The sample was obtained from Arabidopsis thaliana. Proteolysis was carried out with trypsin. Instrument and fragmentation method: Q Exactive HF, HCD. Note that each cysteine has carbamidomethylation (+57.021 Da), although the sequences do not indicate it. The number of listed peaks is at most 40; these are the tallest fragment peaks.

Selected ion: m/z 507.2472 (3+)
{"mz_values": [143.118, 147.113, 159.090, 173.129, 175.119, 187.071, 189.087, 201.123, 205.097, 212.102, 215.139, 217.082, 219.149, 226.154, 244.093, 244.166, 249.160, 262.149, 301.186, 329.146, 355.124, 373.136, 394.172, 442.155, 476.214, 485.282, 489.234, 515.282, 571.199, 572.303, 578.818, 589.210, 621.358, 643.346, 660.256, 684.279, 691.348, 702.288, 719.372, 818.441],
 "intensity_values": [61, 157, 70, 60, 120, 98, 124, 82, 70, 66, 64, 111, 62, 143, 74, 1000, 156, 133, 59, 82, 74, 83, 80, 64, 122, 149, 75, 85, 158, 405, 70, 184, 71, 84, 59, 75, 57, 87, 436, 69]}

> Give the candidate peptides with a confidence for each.
SEEGGEIVFGGVDPK
Certainty: firm

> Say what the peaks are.
147.113 y1; 244.166 y2; 515.282 y5; 572.303 y6; 719.372 y7; 818.441 y8; 217.082 b2; 589.210 b6; 702.288 b7; 226.154 y2-H2O; 442.155 b5-H2O; 571.199 b6-H2O; 684.279 b7-H2O; 189.087 a2; 187.071 internal EG; 205.097 internal FG; 244.093 internal EGG; 329.146 internal GGVD; 373.136 internal EEGG